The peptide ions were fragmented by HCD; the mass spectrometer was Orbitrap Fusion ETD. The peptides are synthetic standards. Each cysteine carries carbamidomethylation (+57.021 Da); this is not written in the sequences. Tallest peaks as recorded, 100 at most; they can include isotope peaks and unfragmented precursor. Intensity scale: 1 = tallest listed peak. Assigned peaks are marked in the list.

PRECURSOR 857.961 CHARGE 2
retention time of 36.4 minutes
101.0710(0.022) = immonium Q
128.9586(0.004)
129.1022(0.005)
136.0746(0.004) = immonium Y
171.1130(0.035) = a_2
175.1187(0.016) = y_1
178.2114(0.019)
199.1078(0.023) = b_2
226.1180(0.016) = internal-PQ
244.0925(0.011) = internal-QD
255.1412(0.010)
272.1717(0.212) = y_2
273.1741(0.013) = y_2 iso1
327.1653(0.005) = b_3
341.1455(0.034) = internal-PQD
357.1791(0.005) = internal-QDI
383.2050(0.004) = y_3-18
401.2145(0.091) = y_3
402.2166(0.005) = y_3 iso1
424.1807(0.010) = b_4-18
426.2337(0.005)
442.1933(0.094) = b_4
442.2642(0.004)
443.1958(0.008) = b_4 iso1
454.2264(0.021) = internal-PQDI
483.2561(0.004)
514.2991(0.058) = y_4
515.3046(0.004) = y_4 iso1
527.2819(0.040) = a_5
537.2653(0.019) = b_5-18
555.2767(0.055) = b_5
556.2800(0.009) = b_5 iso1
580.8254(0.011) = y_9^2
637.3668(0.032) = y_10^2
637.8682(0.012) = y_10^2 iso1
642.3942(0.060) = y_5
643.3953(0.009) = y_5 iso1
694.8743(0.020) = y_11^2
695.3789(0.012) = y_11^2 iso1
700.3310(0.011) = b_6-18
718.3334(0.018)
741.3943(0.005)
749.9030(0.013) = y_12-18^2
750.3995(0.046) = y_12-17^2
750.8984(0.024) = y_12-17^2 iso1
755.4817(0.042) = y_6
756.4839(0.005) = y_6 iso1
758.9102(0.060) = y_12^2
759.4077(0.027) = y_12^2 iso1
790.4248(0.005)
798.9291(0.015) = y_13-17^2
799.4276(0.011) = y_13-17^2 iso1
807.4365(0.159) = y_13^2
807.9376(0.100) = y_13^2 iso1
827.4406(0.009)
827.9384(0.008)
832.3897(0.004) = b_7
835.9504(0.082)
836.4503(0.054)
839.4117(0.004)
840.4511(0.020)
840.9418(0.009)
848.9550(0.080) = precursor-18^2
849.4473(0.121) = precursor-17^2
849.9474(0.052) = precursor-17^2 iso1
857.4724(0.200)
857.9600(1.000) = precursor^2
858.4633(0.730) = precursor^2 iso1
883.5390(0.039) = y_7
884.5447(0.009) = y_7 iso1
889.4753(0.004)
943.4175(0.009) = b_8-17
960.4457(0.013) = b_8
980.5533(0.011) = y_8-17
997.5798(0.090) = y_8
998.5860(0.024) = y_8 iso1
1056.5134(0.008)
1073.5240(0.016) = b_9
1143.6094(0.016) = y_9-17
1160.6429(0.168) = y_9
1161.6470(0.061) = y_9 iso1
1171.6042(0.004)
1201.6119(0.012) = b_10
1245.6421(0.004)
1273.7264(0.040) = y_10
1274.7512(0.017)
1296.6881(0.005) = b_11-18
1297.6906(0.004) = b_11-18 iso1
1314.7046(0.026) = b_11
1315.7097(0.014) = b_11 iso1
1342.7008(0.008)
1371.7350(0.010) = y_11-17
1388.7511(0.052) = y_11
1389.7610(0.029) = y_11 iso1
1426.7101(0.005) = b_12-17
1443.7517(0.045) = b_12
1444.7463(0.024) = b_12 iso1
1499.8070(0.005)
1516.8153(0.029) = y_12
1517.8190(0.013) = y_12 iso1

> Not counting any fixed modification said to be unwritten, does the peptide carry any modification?
None to report.

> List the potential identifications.
1. TPQDIYNQLKIEPR (confident, 99%)

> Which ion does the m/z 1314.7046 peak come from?
The signal at m/z 1314.7046 is annotated b_11: the first 11 residues (TPQDIYNQLKI), charge 1+.